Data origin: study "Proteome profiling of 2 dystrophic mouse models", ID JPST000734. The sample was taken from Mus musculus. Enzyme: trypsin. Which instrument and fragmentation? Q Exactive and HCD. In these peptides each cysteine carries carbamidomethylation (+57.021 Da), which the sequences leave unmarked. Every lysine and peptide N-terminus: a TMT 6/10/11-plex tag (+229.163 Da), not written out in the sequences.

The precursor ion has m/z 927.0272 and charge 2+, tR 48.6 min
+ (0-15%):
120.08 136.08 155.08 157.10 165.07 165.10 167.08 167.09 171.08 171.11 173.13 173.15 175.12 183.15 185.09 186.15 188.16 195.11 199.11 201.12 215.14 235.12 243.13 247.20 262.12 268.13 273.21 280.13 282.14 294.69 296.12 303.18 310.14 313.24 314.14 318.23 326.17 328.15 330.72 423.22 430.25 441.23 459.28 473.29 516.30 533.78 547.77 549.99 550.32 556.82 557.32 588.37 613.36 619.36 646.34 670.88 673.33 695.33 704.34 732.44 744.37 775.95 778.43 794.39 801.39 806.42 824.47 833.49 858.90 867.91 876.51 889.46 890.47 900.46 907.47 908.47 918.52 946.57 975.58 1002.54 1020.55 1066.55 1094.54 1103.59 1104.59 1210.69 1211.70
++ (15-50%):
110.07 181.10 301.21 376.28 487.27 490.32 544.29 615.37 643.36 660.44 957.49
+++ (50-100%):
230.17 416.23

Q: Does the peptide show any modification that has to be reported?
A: No, none to report.

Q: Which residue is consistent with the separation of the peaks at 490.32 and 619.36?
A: The observed gap, 129.04, agrees with the residue mass of glutamate (E), 129.04.

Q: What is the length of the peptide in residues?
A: Its length is 13 residues.

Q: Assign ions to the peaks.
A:
mz,ion
136.08,Imm-Y
230.17,cleaved tag
273.21,a1
301.21,b1
376.28,y1
416.23,b2
459.28,a3
473.29,y2-NH3
487.27,b3
490.32,y2
516.30,a4
544.29,b4
615.37,a5
619.36,y3
643.36,b5
732.44,y4
778.43,a6
806.42,b6
833.49,y5
889.46,b7-H2O
907.47,b7
908.47,b7 isotope
946.57,y6
1002.54,b8-H2O
1020.55,b8
1103.59,b9-H2O
1210.69,y8

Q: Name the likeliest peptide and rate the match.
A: ADAGVYTITLENK
How sure: confident